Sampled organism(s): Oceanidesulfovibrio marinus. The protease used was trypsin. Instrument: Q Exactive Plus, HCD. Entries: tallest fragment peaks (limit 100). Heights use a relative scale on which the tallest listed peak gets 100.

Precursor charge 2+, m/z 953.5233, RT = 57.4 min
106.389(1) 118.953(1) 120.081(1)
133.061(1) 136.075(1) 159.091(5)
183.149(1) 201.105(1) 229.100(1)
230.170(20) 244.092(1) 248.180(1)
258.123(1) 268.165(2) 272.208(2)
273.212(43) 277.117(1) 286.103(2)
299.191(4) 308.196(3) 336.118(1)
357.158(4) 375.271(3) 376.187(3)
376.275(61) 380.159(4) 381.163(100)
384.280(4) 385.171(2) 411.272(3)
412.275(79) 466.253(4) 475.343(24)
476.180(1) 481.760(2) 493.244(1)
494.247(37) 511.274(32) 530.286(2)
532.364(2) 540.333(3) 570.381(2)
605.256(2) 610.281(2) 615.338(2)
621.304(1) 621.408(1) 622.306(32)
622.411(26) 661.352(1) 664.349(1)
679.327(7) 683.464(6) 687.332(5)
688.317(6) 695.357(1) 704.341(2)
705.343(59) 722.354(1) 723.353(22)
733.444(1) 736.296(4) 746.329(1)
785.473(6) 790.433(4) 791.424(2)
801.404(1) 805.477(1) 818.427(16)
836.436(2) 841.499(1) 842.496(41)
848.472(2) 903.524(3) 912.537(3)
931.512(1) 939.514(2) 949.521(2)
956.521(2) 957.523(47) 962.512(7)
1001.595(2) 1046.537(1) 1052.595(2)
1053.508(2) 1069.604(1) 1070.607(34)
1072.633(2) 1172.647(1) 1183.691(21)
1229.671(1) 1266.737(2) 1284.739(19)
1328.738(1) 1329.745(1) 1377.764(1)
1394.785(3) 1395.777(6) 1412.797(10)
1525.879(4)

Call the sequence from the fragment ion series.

Precursor record: m/z 953.5233 | charge 2+ | neutral mass 1905.032 Da.

y ladder as read from the C-terminus, with water plus a proton (19.018) as the base:
y1 376.275: +357.257 = K(+229.16)
y2 475.343: +99.068 = V
y3 622.411: +147.068 = F
y4 785.473: +163.062 = Y
y5 842.496: +57.023 = G
y6 957.523: +115.027 = D
y7 1070.607: +113.084 = L/I
y8 1183.691: +113.084 = L/I
y9 1284.739: +101.048 = T
y10 1412.797: +128.058 = Q
y11 1525.879: +113.082 = L/I
Remainder from the last y ion to MH+: 380.16 = C(+47.98) with the terminal +229.16

The b-ion series, read from the N-terminus, with a start of 1.007 (one proton):
b1 381.163: +380.156 = C(+47.98) with the terminal +229.16
b2 494.247: +113.084 = L/I
b3 622.306: +128.059 = Q
b4 723.353: +101.047 = T
b5 836.436: +113.083 = L/I
b6 949.521: +113.085 = L/I

The matching peptide is (+229.16)-C(+47.98)IQTLIDGYFVK(+229.16); 1905.032 Da is its calculated mass. The masses do not tell L from I, so that choice is not read from the ladders.

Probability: 90%
Annotated peaks: 376.275: y1, 475.343: y2, 622.411: y3, 785.473: y4, 842.496: y5, 957.523: y6, 1070.607: y7, 1183.691: y8, 1284.739: y9, 1412.797: y10, 1525.879: y11, 381.163: b1, 494.247: b2, 622.306: b3, 723.353: b4, 836.436: b5, 949.521: b6, 939.514: y6-18, 1052.595: y7-18, 1266.737: y9-18, 1394.785: y10-18, 1395.777: y10-17, 705.343: b4-18, 818.427: b5-18, 931.512: b6-18, 1046.537: b7-18, 466.253: a2, 695.357: a4, 336.118: internal-DGY, 120.081: immonium F, 136.075: immonium Y, 230.170: whole tag